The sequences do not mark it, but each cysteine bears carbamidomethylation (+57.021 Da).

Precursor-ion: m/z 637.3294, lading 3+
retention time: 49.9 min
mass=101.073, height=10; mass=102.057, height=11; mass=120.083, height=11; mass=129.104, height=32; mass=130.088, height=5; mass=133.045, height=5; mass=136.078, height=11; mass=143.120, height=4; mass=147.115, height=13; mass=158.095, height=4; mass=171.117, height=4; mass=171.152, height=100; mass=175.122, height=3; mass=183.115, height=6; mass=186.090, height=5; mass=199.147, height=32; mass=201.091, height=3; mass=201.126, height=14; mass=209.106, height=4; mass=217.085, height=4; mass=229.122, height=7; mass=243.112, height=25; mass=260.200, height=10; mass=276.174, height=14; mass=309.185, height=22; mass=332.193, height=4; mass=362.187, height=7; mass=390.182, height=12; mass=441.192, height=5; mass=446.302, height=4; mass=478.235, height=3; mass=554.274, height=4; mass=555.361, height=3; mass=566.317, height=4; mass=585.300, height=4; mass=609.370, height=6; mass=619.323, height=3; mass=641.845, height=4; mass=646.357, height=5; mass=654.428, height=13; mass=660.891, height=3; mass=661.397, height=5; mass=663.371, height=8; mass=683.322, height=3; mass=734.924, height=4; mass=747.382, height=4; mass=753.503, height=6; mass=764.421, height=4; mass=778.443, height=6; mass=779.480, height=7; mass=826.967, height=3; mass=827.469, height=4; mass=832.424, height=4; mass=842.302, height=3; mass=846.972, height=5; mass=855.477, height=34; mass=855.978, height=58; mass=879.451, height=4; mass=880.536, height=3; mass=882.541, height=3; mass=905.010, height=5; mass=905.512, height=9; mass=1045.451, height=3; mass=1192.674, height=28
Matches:
1. KLIEAVVETDEELM(+15.99)M(+15.99)K [good]
Calculated monoisotopic mass: 1908.9424 Da | Bond coverage: 8 of 15 | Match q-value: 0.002 | Observed mass: 1908.966 Da | Residues the ladder does not order: K1-A5, T9-E11
Peak labels:
  129.10 y1-H2O+
  147.12 y1+
  654.43 b6+
  102.06 Imm-E
  753.50 b7+
  130.09 y1-NH3+
  441.19 y3+
  554.27 y4+
  619.32 y5-CH4SO+
  882.54 b8+
  683.32 y5+
  555.36 b5+
Another precursor seems to contribute: VVGGQFKPNTTGIYSVLK, 3+, precursor 636.70. Ions: b2+ 199.15, y2+ 260.20, y4+ 446.30, y5+ 609.37, y7+ 779.48, y11+ 1192.67

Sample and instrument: Conditions of this sample: material: bacterial cells; medium: meat simulation medium; time: exponential growth phase. The digest was prepared with trypsin. Fragmentation: HCD; instrument: Q Exactive HF-X.